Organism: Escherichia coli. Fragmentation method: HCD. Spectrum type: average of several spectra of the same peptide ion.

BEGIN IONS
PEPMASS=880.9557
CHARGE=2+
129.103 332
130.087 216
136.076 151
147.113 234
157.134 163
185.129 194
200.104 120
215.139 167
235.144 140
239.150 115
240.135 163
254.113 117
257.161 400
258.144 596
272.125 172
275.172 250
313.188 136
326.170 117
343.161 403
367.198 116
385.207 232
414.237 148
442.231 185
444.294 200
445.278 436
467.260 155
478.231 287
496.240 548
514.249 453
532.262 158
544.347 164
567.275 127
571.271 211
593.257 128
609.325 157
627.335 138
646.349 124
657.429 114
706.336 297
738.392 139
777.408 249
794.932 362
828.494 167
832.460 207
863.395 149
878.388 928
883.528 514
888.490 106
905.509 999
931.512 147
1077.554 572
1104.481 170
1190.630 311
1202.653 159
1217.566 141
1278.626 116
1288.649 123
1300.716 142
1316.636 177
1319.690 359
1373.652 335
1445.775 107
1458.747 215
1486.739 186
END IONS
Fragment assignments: 129.10 is y1-H2O | 130.09 is y1-NH3 | 147.11 is y1 | 257.16 is y2-H2O | 258.14 is a3 | 275.17 is y2 | 343.16 is b4 | 385.21 is internal DLGV | 414.24 is a5 | 442.23 is b5 | 445.28 is y4 | 544.35 is y5 | 571.27 is b6 | 657.43 is y6 | 738.39 is y14 2+ | 794.93 is y15 2+ | 878.39 is b9 | 883.53 is y8 | 1077.55 is y10 | 1104.48 is b11 | 1190.63 is y11 | 1217.57 is b12 | 1288.65 is a13 | 1316.64 is b13 | 1319.69 is y12 | 1373.65 is b14 | 1458.75 is y14-NH3 | 1486.74 is b15
Best match: GDLGVEIGDPELVGIQK + a sodium ion in place of a proton (+21.982 Da) (site open)
Estimated confidence: 99%
Organism: Escherichia coli